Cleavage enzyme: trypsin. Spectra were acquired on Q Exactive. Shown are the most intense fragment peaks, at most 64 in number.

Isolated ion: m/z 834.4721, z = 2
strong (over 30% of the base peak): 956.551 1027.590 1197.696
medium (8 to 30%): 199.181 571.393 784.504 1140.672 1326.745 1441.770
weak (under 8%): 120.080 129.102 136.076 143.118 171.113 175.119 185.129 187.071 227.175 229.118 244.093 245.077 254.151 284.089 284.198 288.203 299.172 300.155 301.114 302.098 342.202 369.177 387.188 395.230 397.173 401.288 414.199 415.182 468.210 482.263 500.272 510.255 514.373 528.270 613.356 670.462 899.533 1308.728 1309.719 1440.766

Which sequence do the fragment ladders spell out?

The uncharged mass of the precursor at m/z 834.4721 (2+) is 1666.930 Da.

y-ion ladder, read starting at the C-terminus, from H2O plus a proton (19.018):
y1 175.119: +156.101 = R
y2 288.203: +113.084 = L/I
y3 401.288: +113.085 = L/I
y4 514.373: +113.085 = L/I
y5 571.393: +57.020 = G
y6 670.462: +99.069 = V
y7 784.504: +114.042 = N
y8 899.533: +115.029 = D
y9 956.551: +57.018 = G
y10 1027.590: +71.039 = A
y11 1140.672: +113.082 = L/I
y12 1197.696: +57.024 = G
y13 1326.745: +129.049 = tentatively E
y14 1441.770: +115.025 = D
MH+ minus the last y ion: 226.17 = tentatively L/I + L/I

b series (read from the N-terminus; start 1.007, a proton):
b2 227.175: +226.168 = tentatively L/I + L/I
b3 342.202: +115.027 = D
b(n) 528.270: +186.068 = tentatively W, or A + D, or E + G, order unknown

From these steps alone: <226.168>D<129.049>GLAGDNVGLLLR. Mass does not tell L from I, so L stands for either.

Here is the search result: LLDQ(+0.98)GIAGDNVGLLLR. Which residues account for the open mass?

The gap of 226.168 is LL, calculated 226.168.
The gap of 129.049 is Q(+0.98), calculated 129.043.
Whole peptide: calculated 1666.925 Da, measured 1666.930.

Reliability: 0.99
Interpreted peaks: 1027.590 = y10, 956.551 = y9, 1197.696 = y12, 784.504 = y7, 1441.770 = y14, 1140.672 = y11, 199.181 = a2, 571.393 = y5, 1326.745 = y13, 302.098 = internal DQ(+0.98)G, 899.533 = y8, 342.202 = b3, 415.182 = internal LDQ(+0.98)G, 227.175 = b2, 175.119 = y1, 401.288 = y3, 670.462 = y6, 245.077 = internal DQ(+0.98), 510.255 = b5-H2O, 288.203 = y2, 500.272 = a5, 244.093 = internal AGD, 143.118 = internal GI-CO, 300.155 = internal Q(+0.98)GI, 187.071 = internal Q(+0.98)G, 528.270 = b5, 229.118 = internal LD, 514.373 = y4, 1309.719 = y13-NH3, 1308.728 = y13-H2O, 284.198 = internal GLL, 299.172 = internal GIAG, 185.129 = internal IA, 171.113 = internal GI